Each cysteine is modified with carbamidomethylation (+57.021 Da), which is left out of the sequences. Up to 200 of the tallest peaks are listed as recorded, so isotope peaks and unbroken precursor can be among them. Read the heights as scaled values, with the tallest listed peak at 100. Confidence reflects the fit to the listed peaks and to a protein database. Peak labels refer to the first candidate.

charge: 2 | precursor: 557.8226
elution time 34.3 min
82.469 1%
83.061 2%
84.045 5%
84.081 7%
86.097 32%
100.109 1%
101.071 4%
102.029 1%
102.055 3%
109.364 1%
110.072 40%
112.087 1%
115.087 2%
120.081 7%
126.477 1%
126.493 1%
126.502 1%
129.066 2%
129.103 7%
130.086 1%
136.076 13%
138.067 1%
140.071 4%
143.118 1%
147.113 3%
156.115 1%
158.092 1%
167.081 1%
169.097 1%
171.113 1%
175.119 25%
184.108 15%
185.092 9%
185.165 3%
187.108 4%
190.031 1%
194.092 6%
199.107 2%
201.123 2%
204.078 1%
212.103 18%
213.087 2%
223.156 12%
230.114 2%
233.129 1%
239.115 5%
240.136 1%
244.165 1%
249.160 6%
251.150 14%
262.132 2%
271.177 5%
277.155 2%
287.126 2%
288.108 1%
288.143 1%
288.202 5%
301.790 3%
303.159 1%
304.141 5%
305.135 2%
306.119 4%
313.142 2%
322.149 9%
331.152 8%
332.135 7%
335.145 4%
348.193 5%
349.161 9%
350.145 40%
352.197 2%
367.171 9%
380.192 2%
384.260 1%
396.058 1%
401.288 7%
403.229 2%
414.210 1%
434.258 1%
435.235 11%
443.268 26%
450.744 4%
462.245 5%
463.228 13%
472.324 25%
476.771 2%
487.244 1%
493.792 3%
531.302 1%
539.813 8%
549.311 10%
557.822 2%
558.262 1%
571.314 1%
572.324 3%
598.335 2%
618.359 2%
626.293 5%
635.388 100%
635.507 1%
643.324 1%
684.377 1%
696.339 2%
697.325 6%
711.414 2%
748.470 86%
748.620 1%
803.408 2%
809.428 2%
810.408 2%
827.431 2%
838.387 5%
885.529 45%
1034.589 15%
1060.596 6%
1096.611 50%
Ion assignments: 635.39 is y5 | 748.47 is y6 | 885.53 is y7 | 110.07 is H immonium | 350.15 is b3-NH3 | 86.10 is L/I immonium | 443.27 is y7²⁺ | 175.12 is y1 | 472.32 is y4 | 212.10 is b2-H2O | 251.15 is internal HL | 463.23 is b4-NH3 | 136.08 is Y immonium | 223.16 is internal HL-CO | 549.31 is precursor-NH3²⁺ | 349.16 is b3-H2O | 367.17 is b3 | 401.29 is y3 | 249.16 is internal LY-CO | 697.33 is b6-NH3 | 271.18 is y2-NH3 | 462.25 is b4-H2O | 288.20 is y2 | 348.19 is internal LYA | 84.05 is Q-NH3 immonium | 626.29 is b5-NH3 | 239.12 is internal TH | 101.07 is a1 | 493.79 is y8²⁺ | 557.82 is precursor²⁺ | 696.34 is b6-H2O | 618.36 is y5-NH3 | 809.43 is b7-H2O | 230.11 is b2 | 810.41 is b7-NH3 | 277.16 is internal LY | 213.09 is b2-NH3 | 827.43 is b7 | 352.20 is internal THL | 112.09 is R-NH3 immonium | 643.32 is b5 | 384.26 is y3-NH3 | 414.21 is internal HLY | 158.09 is y1-NH3
Sequence: QTHLYALLR, very high, 99%
Modifications: none; Precursor error: +1.0 ppm; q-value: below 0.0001; Precursor neutral mass: 1113.631 Da; Stretches of unproven order: none

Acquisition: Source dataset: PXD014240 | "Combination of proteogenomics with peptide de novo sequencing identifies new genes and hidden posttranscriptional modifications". The origin of the sample is Sordaria macrospora. The digest was prepared with trypsin.